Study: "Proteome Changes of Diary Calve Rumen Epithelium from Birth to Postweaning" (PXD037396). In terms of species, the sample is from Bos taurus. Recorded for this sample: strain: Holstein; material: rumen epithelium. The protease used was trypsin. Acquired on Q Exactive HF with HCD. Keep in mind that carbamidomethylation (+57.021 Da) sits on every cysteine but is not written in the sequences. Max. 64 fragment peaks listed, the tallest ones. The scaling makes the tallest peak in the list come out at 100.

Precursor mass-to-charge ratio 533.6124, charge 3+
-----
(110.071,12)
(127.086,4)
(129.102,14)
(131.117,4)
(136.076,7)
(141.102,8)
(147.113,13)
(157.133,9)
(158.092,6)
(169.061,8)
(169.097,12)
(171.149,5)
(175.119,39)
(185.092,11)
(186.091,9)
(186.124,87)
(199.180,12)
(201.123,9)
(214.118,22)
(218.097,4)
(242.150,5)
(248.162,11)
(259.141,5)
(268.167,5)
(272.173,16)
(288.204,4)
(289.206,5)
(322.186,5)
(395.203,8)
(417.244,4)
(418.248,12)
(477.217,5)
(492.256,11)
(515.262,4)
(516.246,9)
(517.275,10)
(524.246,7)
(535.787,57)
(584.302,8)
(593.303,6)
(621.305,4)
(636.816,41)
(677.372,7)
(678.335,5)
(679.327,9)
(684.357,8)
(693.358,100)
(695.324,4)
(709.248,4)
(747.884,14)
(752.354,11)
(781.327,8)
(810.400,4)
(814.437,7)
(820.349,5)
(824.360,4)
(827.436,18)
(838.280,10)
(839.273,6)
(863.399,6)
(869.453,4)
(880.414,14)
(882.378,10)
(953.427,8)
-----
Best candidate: LQGAVCGVHGGPPPPR
Confidence: 70%
Not ruled out: -
Neutral mass: 1597.815 Da
Annotation:
- 110.071: Imm-H
- 158.092: y1-NH3
- 175.119: y1
- 242.150: b2
- 272.173: y2
- 677.372: y7
- 814.437: y8